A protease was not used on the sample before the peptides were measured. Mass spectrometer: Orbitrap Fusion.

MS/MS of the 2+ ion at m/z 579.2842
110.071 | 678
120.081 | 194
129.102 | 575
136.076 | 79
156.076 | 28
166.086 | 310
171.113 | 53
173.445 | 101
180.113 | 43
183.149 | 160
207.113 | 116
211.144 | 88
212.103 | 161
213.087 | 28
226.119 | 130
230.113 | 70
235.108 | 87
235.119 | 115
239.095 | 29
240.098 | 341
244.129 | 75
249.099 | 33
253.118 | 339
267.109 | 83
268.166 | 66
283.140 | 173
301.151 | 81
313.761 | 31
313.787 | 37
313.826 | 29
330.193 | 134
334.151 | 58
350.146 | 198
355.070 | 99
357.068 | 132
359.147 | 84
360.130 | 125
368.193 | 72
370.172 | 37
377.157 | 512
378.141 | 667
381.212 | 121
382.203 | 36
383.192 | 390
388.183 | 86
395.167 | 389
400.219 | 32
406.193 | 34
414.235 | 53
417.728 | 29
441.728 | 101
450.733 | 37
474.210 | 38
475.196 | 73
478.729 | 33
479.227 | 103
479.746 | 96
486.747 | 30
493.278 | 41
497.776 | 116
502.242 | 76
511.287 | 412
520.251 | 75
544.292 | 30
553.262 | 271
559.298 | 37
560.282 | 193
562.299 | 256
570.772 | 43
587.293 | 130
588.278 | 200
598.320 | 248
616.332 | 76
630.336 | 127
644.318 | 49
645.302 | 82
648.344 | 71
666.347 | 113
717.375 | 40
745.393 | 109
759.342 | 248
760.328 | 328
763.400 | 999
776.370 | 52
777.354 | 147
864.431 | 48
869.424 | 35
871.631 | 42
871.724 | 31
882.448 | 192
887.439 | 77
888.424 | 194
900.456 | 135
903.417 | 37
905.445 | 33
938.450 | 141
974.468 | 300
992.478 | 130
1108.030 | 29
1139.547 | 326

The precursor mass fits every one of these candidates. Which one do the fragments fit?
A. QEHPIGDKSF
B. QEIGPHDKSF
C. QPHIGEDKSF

A
Matched b and y ions per candidate: 13 for A, 8 for B and 7 for C.

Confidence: 99%
Peak assignments:
| m/z | ion |
|---|---|
| 166.086 | y1 |
| 253.118 | y2 |
| 381.212 | y3 |
| 553.262 | y5 |
| 666.347 | y6 |
| 763.400 | y7 |
| 382.203 | y7++ |
| 900.456 | y8 |
| 450.733 | y8++ |
| 395.167 | b3 |
| 777.354 | b7 |
| 905.445 | b8 |
| 992.478 | b9 |
| 235.108 | y2-H2O |
| 745.393 | y7-H2O |
| 882.448 | y8-H2O |
| 441.728 | y8-H2O++ |
| 240.098 | b2-H2O |
| 377.157 | b3-H2O |
| 378.141 | b3-NH3 |
| 474.210 | b4-H2O |
| 475.196 | b4-NH3 |
| 587.293 | b5-H2O |
| 588.278 | b5-NH3 |
| 644.318 | b6-H2O |
| 645.302 | b6-NH3 |
| 759.342 | b7-H2O |
| 760.328 | b7-NH3 |
| 887.439 | b8-H2O |
| 888.424 | b8-NH3 |
| 974.468 | b9-H2O |
| 230.113 | a2 |
| 570.772 | parent-NH3++ |
| 171.113 | IG internal |
| 183.149 | PI-CO internal |
| 211.144 | PI internal |
| 235.119 | HP internal |
| 244.129 | DK internal |
| 249.099 | EH-H2O internal |
| 267.109 | EH internal |
| 268.166 | PIG internal |
| 301.151 | GDK internal |
| 383.192 | PIGD internal |
| 388.183 | GDKS internal |
| 414.235 | IGDK internal |
| 511.287 | PIGDK internal |
| 598.320 | PIGDKS internal |
| 110.071 | imm. H |
| 120.081 | imm. F |